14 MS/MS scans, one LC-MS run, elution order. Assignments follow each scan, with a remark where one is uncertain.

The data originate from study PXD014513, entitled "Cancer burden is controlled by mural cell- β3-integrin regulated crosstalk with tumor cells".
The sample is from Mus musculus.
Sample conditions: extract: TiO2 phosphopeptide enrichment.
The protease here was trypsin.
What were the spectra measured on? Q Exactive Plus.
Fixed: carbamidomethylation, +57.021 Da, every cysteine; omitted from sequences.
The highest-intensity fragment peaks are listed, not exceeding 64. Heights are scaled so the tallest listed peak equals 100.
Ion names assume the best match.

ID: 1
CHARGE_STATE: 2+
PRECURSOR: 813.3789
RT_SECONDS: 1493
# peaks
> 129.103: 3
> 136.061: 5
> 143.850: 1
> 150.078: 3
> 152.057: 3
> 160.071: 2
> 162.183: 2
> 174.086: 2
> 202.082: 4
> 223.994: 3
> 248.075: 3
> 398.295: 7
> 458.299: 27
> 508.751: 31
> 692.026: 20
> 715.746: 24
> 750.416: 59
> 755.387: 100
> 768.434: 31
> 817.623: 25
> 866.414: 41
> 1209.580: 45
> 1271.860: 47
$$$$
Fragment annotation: {"y4": 458.299, "y8": 866.414, "y12": 1209.580, "b2": 202.082, "y1-H2O": 129.103, "y8-H3PO4": 768.434, "a2": 174.086}
Hits:
  NSSQTGGKPGSS[Phospho]PITK - likely, 75%
  NSSQTGGKPGS[Phospho]SPITK - unlikely, 15%
From protein: Mediator of RNA polymerase II transcription subunit 1 (Med1, Q925J9); Species: Mus musculus

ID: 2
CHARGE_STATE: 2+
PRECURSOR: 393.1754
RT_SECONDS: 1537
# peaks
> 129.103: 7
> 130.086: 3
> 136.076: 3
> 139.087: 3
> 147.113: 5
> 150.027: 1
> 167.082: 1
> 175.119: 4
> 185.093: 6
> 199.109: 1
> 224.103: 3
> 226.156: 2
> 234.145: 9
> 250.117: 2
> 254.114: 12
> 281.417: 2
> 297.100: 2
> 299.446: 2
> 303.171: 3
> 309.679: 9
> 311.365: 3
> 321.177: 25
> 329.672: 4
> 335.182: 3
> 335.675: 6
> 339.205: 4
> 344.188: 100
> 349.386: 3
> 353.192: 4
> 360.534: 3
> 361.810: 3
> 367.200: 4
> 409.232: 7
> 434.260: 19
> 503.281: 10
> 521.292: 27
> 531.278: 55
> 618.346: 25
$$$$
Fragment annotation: {"y1": 147.113, "y2": 234.145, "y3": 321.177, "y4": 434.260, "y5": 521.292, "y6": 618.346, "y6++": 309.679, "y1-H2O": 129.103, "y1-NH3": 130.086, "y5-H2O": 503.281, "b2-H3PO4": 167.082, "b3-H3PO4": 254.114, "b4-H3PO4": 367.200, "p-H3PO4++": 344.188, "int(PS)": 185.093}
Hits:
  S[Phospho]PSLSSK - confident, 99%
Share of listed intensity explained: 68%; Order taken from the database: none

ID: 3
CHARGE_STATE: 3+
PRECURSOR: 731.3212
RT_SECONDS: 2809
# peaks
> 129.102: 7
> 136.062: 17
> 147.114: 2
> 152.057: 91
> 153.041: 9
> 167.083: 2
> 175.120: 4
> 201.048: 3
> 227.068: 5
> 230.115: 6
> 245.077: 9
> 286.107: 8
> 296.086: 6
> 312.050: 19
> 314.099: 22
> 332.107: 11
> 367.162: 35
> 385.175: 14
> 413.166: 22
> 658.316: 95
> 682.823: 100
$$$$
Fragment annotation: {"y1": 175.120, "y5": 658.316, "b2": 245.077, "b3": 332.107, "y12-H3PO4++": 682.823, "b2-H2O": 227.068, "b3-H2O": 314.099, "b4-H2O": 413.166, "int(TQ)": 230.115}
Hits:
  EDSVVAETQLAS[Phospho]HSPEEQR - possible, 60%
  EDSVVAETQLASHS[Phospho]PEEQR - unlikely, 15%
  EDSVVAET[Phospho]QLASHSPEEQR - unlikely, 10%
From protein: LIM domain only 7 (Lmo7, A0AAQ4VMW3); Species: Mus musculus

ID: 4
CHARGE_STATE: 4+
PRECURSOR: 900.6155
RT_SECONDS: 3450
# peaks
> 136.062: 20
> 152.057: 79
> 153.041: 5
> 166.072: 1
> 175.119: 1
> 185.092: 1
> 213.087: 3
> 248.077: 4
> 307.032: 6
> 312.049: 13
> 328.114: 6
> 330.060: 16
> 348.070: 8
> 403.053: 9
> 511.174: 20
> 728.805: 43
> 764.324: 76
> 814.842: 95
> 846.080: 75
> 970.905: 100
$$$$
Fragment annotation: {"y1": 175.119, "y13++": 728.805, "y14++": 764.324, "y15++": 814.842, "b2": 213.087, "b3": 328.114, "y18-H3PO4++": 970.905, "b5-H2O": 511.174, "a2": 185.092}
Hits:
  DPDSNPYSLLDNTES[Phospho]DQTADTDASESHHSTNR - unlikely, 35%
  DPDS[Phospho]NPYSLLDNTESDQTADTDASESHHSTNR - unlikely, 15%
  DPDSNPYS[Phospho]LLDNTESDQTADTDASESHHSTNR - unlikely, 5%

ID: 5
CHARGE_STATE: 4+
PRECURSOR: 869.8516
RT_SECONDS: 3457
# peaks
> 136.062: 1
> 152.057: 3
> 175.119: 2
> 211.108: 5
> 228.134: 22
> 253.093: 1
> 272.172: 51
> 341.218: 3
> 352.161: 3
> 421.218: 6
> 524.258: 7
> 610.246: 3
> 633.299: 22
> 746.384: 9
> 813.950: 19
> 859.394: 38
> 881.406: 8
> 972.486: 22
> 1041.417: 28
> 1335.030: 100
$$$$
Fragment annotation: {"y1": 175.119, "y2": 272.172, "y4": 524.258, "y7": 881.406, "b2": 228.134, "b3": 341.218, "b2-NH3": 211.108, "int(VHD)": 352.161}
Hits:
  VQIPVS[Phospho]HPDPEPVSDNEDDS[Phospho]YDEEVHDPR - unlikely, 20%
  VQIPVS[Phospho]HPDPEPVS[Phospho]DNEDDSYDEEVHDPR - unlikely, 20%
  VQIPVSHPDPEPVS[Phospho]DNEDDS[Phospho]YDEEVHDPR - unlikely, 10%

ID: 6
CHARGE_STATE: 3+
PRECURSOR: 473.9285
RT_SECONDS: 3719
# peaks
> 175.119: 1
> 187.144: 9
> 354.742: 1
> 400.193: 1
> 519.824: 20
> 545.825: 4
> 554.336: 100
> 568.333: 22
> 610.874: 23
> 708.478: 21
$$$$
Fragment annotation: {"y1": 175.119, "y6": 708.478, "y6++": 354.742, "y9++": 519.824, "y10-H3PO4++": 554.336, "y11-H3PO4++": 610.874, "a2": 187.144}
Hits:
  TLS[Phospho]SSRPPLLLR - probable, 85%
Share of listed intensity explained: 87%; From protein: Eukaryotic elongation factor 2 kinase (Eef2k, O08796); Species: Mus musculus; Order taken from the database: T1-S3, S4-R6, P7-L11

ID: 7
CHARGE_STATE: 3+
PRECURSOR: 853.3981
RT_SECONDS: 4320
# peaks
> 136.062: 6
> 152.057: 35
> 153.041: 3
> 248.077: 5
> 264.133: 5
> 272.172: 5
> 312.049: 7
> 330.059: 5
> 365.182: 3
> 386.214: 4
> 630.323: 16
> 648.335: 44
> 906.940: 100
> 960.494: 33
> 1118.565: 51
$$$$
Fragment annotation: {"y2": 272.172, "y3": 386.214, "y8": 960.494, "y10": 1118.565, "y17++": 906.940, "b3-H3PO4": 264.133, "b4-H3PO4": 365.182, "b7-H3PO4": 648.335}
Hits:
  S[Phospho]PPTPSVPPAPCTASATCSLLNPR - likely, 70%
  SPPT[Phospho]PSVPPAPCTASATCSLLNPR - unlikely, 15%
From protein: Polynucleotide 5'-hydroxyl-kinase NOL9 (Nol9, Q3TZX8); Species: Mus musculus

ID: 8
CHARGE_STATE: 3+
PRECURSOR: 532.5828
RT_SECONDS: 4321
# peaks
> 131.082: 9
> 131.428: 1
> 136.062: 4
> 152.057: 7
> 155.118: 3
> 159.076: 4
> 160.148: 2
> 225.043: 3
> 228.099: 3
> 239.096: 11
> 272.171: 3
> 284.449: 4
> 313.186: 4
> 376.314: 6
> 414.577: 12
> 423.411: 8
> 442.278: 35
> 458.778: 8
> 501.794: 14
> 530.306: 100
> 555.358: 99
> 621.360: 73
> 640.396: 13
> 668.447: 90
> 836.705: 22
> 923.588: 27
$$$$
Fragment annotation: {"y2": 272.171, "y4": 442.278, "y5": 555.358, "y6": 668.447, "b2": 159.076, "y8-NH3++": 458.778, "y9-H3PO4++": 501.794, "y10-H3PO4++": 530.306, "b3-H3PO4": 228.099, "a2": 131.082}
Hits:
  SAS[Phospho]LGS[Phospho]QHLLGLPR - probable, 85%
  S[Phospho]ASLGS[Phospho]QHLLGLPR - unlikely, 10%
Share of listed intensity explained: 65%; From protein: Netrin receptor UNC5B (Unc5b, Q8K1S3); Species: Mus musculus; Order taken from the database: S1-A2, S3-H8, G11-L12, P13-R14

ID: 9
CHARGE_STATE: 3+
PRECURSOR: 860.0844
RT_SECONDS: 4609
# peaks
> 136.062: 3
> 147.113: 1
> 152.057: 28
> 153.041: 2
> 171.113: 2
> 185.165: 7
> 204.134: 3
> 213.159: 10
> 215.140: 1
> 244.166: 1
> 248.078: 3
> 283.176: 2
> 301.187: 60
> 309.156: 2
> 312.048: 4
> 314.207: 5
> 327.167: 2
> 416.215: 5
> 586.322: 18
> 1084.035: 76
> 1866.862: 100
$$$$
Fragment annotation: {"y1": 147.113, "y2": 204.134, "y3": 301.187, "y4": 416.215, "y6": 586.322, "b2": 213.159, "b3": 314.207, "y3-H2O": 283.176, "y20-H3PO4++": 1084.035, "a2": 185.165, "int(GL)": 171.113, "int(LT)": 215.140, "int(PTQ-H2O)": 309.156, "int(PTQ)": 327.167}
Hits:
  VLTPTQVMNRPSSIS[Phospho]WDGLDPGK - unlikely, 35%
  VLTPTQVMNRPSS[Phospho]ISWDGLDPGK - unlikely, 25%
  VLTPTQVMNRPS[Phospho]SISWDGLDPGK - unlikely, 20%
  VLTPT[Phospho]QVMNRPSSISWDGLDPGK - unlikely, 5%
From protein: Phosphatidylethanolamine-binding protein 1 (Pebp1, P70296); Species: Mus musculus

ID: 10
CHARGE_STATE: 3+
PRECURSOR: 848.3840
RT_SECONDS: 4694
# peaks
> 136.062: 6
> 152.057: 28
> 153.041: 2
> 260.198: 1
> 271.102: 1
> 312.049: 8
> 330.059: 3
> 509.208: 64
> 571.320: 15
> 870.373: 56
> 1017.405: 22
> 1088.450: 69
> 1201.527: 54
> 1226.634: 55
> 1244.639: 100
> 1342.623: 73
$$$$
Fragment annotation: {"y2": 260.198, "y12": 1342.623, "b7": 870.373, "b8": 1017.405, "b8++": 509.208, "b9": 1088.450, "b10": 1201.527, "y12-H3PO4": 1244.639}
Hits:
  HNLFEDNM[Oxidation]ALPSESVS[Phospho]SLTDLK - unlikely, 20%
  HNLFEDNM[Oxidation]ALPSESVSS[Phospho]LTDLK - unlikely, 15%
  HNLFEDNM[Oxidation]ALPSES[Phospho]VSSLTDLK - unlikely, 15%
  HNLFEDNM[Oxidation]ALPSESVSSLT[Phospho]DLK - unlikely, 5%

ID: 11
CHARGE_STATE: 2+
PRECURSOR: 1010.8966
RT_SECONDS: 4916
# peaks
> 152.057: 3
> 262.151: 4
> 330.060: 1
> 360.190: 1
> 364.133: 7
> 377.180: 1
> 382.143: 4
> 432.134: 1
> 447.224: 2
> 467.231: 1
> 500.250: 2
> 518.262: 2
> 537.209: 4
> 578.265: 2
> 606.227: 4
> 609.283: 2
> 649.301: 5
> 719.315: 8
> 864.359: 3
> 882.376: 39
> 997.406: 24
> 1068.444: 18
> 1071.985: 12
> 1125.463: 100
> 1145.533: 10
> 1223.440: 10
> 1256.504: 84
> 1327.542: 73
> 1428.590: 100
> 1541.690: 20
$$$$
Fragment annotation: {"y2": 262.151, "y3": 377.180, "y4": 537.209, "y10": 1223.440, "b3": 382.143, "y5-H3PO4": 606.227, "y6-H3PO4": 719.315, "y7-H3PO4": 882.376, "y8-H3PO4": 997.406, "y9-H3PO4": 1068.444, "y10-H3PO4": 1125.463, "y11-H3PO4": 1256.504, "y12-H3PO4": 1327.542, "y13-H3PO4": 1428.590, "b3-H2O": 364.133, "b5-H2O": 578.265, "b6-H2O": 649.301}
Hits:
  MSYLTAMGADYLS[Phospho]CDSR - confident, 99%
Share of listed intensity explained: 89%; From protein: Tight junction protein 2 (Tjp2, Q9Z0U1); Species: Mus musculus; Order taken from the database: M1-Y3, L4-M7, G8-S13, S16-R17

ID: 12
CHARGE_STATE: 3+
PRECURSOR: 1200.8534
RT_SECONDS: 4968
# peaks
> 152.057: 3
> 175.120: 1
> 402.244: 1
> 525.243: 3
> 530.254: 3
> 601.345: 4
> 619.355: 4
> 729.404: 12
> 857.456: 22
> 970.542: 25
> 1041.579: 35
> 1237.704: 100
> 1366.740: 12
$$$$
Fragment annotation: {"y1": 175.120, "y3": 402.244, "y5": 601.345, "y6": 729.404, "y7": 857.456, "y8": 970.542, "y9": 1041.579, "y11": 1237.704, "y11++": 619.355, "y12": 1366.740, "b6-H3PO4": 525.243}
Hits:
  GNNS[Phospho]AVGS[Phospho]NADLTIEEDEEEEPVALQQAQQVR - possible, 50%
  GNNS[Phospho]AVGSNADLT[Phospho]IEEDEEEEPVALQQAQQVR - unlikely, 25%
  GNNSAVGS[Phospho]NADLT[Phospho]IEEDEEEEPVALQQAQQVR - unlikely, 10%
From protein: Caveolae-associated protein 2 (Cavin2, Q63918); Species: Mus musculus

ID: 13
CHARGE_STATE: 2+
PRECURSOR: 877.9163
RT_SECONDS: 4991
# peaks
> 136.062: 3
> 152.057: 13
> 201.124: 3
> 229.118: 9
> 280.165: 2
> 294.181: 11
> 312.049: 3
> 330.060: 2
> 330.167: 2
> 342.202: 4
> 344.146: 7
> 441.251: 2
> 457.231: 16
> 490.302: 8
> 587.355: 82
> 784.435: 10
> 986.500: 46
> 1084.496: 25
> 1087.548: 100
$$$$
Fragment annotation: {"y2": 294.181, "y4": 490.302, "y5": 587.355, "b2": 229.118, "b3": 342.202, "b4": 457.231, "y7-H3PO4": 784.435, "y9-H3PO4": 986.500, "y10-H3PO4": 1087.548, "a2": 201.124, "int(DLT)": 330.167, "int(DLD)": 344.146, "int(PPVF)": 441.251}
Hits:
  LDLDLTSDS[Phospho]QPPVFK - probable, 90%
  LDLDLTS[Phospho]DSQPPVFK - unlikely, 10%
Share of listed intensity explained: 86%; From protein: Transcription intermediary factor 1-beta (Trim28, Q62318); Species: Mus musculus; Order taken from the database: L1-D2, L5-Q10, P12-V13, F14-K15

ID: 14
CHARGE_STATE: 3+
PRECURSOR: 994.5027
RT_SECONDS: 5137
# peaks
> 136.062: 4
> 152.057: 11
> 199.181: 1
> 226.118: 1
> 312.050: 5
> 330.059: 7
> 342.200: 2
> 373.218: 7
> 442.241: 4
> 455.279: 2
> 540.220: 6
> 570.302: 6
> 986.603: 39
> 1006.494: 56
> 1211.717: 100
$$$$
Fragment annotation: {"y3": 373.218, "y4": 540.220, "b3": 342.200, "b4": 455.279, "b9": 986.603, "b11": 1211.717, "y4-H3PO4": 442.241, "y5-H3PO4": 570.302, "a2": 199.181, "int(PQ)": 226.118}
Hits:
  LLDLVVHPVPQPSQCLEFIQQS[Phospho]PTR - probable, 90%
Share of listed intensity explained: 67%; From protein: Protein ELYS (Ahctf1, Q8CJF7); Species: Mus musculus; Order taken from the database: L1-D3, V5-V9, P10-Q11, P12-Q21, P23-R25